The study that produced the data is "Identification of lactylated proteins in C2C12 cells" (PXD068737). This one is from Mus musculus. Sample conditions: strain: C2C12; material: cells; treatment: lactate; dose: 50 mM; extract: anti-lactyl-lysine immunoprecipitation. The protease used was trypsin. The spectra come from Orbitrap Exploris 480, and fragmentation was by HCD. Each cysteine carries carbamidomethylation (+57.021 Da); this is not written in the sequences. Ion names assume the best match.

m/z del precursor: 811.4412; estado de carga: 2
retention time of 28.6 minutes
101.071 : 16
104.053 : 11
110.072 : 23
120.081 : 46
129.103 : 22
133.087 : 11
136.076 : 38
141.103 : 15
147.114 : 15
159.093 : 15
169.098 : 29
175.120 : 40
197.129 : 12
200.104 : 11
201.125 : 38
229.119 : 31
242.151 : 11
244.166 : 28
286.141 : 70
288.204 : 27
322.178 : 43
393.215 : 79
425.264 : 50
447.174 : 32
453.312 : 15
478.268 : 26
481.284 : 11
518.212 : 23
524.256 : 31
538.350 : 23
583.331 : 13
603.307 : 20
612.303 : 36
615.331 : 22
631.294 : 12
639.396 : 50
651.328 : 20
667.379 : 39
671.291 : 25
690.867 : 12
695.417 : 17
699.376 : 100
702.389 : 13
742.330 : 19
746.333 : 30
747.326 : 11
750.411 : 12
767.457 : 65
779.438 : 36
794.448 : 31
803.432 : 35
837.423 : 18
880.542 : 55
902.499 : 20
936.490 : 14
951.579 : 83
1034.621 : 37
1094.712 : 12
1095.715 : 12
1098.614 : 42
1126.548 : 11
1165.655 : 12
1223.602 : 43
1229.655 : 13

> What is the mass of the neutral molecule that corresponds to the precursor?
The expression (m/z − 1.00728) × 2 evaluates to 1620.868 Da.

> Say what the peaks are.
175.120 is y1 | 288.204 is y2 | 425.264 is y3 | 538.350 is y4 | 639.396 is y5 | 767.457 is y6 | 880.542 is y7 | 951.579 is y8 | 1098.614 is y9 | 1229.655 is y10 | 615.331 is y10^2 | 699.376 is y12^2 | 322.178 is b3 | 393.215 is b4 | 524.256 is b5 | 671.291 is b6 | 742.330 is b7 | 1034.621 is y9-CH4SO | 1165.655 is y10-CH4SO | 583.331 is y10-CH4SO^2 | 667.379 is y12-CH4SO^2 | 690.867 is y12-NH3^2 | 197.129 is a2 | 779.438 is precursor-CH4SO^2 | 141.103 is internal PA-CO | 169.098 is internal PA | 242.151 is internal LQ | 447.174 is internal PAMM(+15.99) | 518.212 is internal PAMM(+15.99)A | 631.294 is internal PAMM(+15.99)AL | 101.071 is imm. Q | 104.053 is imm. M | 110.072 is imm. H

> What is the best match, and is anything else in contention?
(-17.03)-QLPAMM(+15.99)ALQTLHLR
Estimated confidence: 0.90
Next best: -

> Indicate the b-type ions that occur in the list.
b3, b4, b5, b6 and b7.

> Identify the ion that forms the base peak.
The peak at m/z 699.376 comes from y12^2, that is, the last 12 residues (PAMMALQTLHLR), charge 2+.

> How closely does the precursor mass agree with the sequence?
Calculated m/z 811.4313 implies an error of +12.2 ppm.

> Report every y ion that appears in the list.
y1, y2, y3, y4, y5, y6, y7, y8, y9, y10 and y12.